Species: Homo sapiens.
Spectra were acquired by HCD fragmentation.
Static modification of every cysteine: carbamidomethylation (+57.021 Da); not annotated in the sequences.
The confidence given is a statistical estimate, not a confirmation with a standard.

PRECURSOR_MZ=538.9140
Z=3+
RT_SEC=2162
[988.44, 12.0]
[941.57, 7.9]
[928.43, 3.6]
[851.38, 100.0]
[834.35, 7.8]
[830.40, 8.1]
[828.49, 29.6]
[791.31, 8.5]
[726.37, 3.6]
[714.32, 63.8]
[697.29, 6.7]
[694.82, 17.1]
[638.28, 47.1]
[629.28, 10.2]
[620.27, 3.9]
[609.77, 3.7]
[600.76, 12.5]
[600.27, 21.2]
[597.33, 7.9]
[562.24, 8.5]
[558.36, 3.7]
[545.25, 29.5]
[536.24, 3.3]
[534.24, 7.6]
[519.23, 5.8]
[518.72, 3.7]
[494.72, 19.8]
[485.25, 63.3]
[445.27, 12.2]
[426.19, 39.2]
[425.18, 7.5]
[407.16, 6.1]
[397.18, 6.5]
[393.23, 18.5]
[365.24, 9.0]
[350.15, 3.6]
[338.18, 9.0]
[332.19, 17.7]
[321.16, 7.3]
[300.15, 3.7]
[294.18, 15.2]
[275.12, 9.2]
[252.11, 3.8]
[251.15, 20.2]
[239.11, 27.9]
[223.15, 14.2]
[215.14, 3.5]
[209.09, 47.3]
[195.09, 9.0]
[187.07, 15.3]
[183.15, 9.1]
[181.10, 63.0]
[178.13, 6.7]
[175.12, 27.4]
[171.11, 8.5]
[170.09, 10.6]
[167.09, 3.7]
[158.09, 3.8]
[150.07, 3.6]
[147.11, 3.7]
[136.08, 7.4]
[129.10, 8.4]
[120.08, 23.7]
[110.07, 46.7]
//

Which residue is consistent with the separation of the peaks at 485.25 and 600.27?
Difference 115.02, in line with aspartate (D) (residue mass 115.03).

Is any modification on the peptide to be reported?
No.

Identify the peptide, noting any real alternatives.
EPLGETHHNDFYR (near certain, 99%)

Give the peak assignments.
[(175.12, "y1"), (338.18, "y2"), (485.25, "y3"), (600.27, "y4"), (714.32, "y5"), (851.38, "y6"), (426.19, "y6²⁺"), (988.44, "y7"), (494.72, "y7²⁺"), (545.25, "y8²⁺"), (609.77, "y9²⁺"), (638.28, "y10²⁺"), (694.82, "y11²⁺"), (158.09, "y1-NH3"), (321.16, "y2-NH3"), (697.29, "y5-NH3"), (834.35, "y6-NH3"), (536.24, "y8-H2O²⁺"), (600.76, "y9-H2O²⁺"), (629.28, "y10-H2O²⁺"), (209.09, "b2-H2O"), (171.11, "internal LG"), (187.07, "internal GE"), (239.11, "internal TH"), (252.11, "internal HN"), (275.12, "internal HH"), (300.15, "internal LGE"), (425.18, "internal GETH"), (110.07, "H immonium"), (120.08, "F immonium"), (136.08, "Y immonium")]

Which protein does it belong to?
ADP-ribosylation factor-like protein 13B (ARL13B, Q3SXY8), residues 395 to 407.